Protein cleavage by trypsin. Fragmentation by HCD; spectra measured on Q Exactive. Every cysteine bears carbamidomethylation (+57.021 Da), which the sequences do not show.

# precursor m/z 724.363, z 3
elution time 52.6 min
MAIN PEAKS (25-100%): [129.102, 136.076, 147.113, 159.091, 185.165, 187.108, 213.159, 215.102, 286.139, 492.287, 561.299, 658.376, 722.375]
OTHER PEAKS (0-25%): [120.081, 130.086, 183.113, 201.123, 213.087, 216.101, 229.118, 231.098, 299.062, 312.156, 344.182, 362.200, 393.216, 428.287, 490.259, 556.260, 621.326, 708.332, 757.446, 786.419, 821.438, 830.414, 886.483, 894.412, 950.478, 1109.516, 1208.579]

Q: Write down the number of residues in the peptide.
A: 18 residues in total.

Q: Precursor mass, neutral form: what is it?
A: 2170.067 Da [(m/z − 1.00728) × 3].

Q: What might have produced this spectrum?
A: {"VLETTELLYSQWM[Oxidation]AQNTK": "high, 99%"}

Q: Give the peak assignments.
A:
147.113	y1
362.200	y3
490.259	y4
561.299	y5
708.332	y6
894.412	y7
1109.516	y9
213.159	b2
786.419	b7
129.102	y1-H2O
130.086	y1-NH3
830.414	y7-CH4SO
185.165	a2
344.182	internal LET
136.076	immonium Y
159.091	immonium W

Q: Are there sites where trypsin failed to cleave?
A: Missed sites: 0.